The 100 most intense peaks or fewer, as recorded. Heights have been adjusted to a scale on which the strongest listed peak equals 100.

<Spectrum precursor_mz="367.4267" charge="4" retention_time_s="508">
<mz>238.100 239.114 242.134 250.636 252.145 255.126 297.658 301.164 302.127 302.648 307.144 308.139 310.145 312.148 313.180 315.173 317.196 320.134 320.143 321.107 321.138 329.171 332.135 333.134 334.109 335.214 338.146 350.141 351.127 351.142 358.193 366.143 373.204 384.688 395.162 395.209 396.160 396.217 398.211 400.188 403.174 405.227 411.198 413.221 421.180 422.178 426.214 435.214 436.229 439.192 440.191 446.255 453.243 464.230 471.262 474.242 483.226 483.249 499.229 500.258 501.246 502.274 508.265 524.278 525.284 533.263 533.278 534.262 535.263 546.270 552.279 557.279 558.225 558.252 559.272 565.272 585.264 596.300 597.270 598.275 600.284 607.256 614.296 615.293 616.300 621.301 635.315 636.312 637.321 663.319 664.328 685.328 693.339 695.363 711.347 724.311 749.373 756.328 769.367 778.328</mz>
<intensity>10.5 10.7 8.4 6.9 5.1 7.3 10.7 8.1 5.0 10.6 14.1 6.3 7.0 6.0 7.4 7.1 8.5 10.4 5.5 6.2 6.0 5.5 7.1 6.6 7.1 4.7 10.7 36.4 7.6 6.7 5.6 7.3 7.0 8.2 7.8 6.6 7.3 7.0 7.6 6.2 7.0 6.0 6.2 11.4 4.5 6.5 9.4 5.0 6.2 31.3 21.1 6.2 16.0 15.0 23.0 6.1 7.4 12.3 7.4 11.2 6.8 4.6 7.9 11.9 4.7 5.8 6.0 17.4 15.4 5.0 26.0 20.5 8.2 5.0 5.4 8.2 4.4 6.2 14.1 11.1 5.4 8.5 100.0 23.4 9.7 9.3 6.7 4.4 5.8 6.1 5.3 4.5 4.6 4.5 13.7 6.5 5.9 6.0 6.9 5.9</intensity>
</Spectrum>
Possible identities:
- AEHTLM[+15.9949]GPGGSTHR (highly likely)
Elemental formula: C59H95N21O21S
Error: +3.1 ppm
Explained intensity: 38%
Source protein: ARF GTPase-activating protein GIT1 (Git1, Q9Z272)
Protein positions: 497-510
Species: Rattus norvegicus
Neutral mass: 1465.678 Da
Stretches of unproven order: A1-H3, T12-R14
Ion assignments: 413.221 y(3); 500.258 y(4); 250.636 y(4)++; 557.279 y(5); 614.296 y(6); 711.347 y(7); 384.688 y(8)++; 565.272 y(11)++; 338.146 b(3); 439.192 b(4); 552.279 b(5); 756.328 b(7); 395.209 y(3)-H2O; 483.226 y(4)-NH3; 596.300 y(6)-H2O; 597.270 y(6)-NH3; 693.339 y(7)-H2O; 320.134 b(3)-H2O; 421.180 b(4)-H2O; 534.262 b(5)-H2O; 635.315 b(6)-CH4SO; 310.145 a(3); 411.198 a(4); 524.278 a(5); 499.229 int HTLM[+15.9949]; 525.284 a(5) isotope; 598.275 y(6)-NH3 isotope

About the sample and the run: Sample origin: Rattus norvegicus. The study asks which proteins bind P21-activated kinase 1 (PAK1) in oligodendrocytes, to find candidate regulators that keep PAK1 inactive during myelin formation. PAK1 was immunoprecipitated from primary rat oligodendrocyte cultures and its binding partners were identified by mass spectrometry. Sample details: material: primary oligodendrocyte culture cells; treatment: anti-PAK1 immunoprecipitation; time: 4 days in vitro; extract: PAK1 immunoprecipitate, in-gel trypsin digest. For digestion, trypsin was used. Data were collected on timsTOF Pro.